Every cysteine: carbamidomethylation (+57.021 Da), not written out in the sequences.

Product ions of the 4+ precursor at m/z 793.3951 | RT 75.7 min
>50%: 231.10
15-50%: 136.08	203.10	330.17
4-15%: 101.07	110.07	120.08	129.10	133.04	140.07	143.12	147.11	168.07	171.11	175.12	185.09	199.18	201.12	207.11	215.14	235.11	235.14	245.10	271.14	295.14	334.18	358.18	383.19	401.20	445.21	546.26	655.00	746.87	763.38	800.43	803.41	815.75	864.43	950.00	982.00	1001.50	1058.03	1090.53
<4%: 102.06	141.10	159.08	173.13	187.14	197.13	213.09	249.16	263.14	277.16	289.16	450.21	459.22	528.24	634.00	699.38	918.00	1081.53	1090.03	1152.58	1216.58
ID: TEVAYVSK[+114.0429]DTPM[+15.9949]LLYLNTHTALEQM[+15.9949]R [0.99]
Precursor error: +2.8 ppm | Protein: Polyribonucleotide 5'-hydroxyl-kinase Clp1 (CLP1, Q92989) | Location: 79-104 | Taxon: Homo sapiens | Residues the ladder does not order: T1-E2, Y5-K8, D9-T10, P11-L13, Y15-L16, N17-H19, A21-E23, Q24-M25
Fragment ions: immonium Q 101.07, immonium E 102.06, immonium H 110.07, immonium Y 136.08, internal-VA-CO 143.12, internal-VA 171.11, y1 175.12, a2 203.10, internal-AY-CO 207.11, b2-H2O 213.09, b2 231.10, internal-AY 235.11, internal-YV-CO 235.14, internal-PM[+15.9949] 245.10, internal-LY-CO 249.16, internal-YV 263.14, internal-LY 277.16, b3 330.17, internal-VAY 334.18, internal-PM[+15.9949]L 358.18, b4-H2O 383.19, b4 401.20, internal-SK[+114.0429]D 445.21, y3 450.21, internal-K[+114.0429]DT 459.22, b5-H2O 546.26, y16 3+ 655.00, y6-CH4SO 699.38, y12 2+ 746.87, y6 763.38, y7-CH4SO 800.43, y13 2+ 803.41, y7 864.43, y16-CH4SO 2+ 950.00, y16 2+ 982.00, y18-CH4SO 2+ 1058.03, y18-NH3 2+ 1081.53, y18 2+ 1090.03, y18 2+ M+1 1090.53, y10-CH4SO 1152.58, y10 1216.58

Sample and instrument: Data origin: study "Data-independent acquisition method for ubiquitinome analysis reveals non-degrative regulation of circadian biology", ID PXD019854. Sample origin: Homo sapiens. Sample details: strain: U2OS; material: cells; treatment: MG132 (proteasome inhibitor); dose: 10 µM; time: 4 h; medium: DMEM with 10% fetal bovine serum; extract: diGly (K-ε-GG) antibody enrichment; fraction: pool P1. Proteins were cut into peptides with trypsin. The mass spectrometer used was Q Exactive, with HCD as the fragmentation method.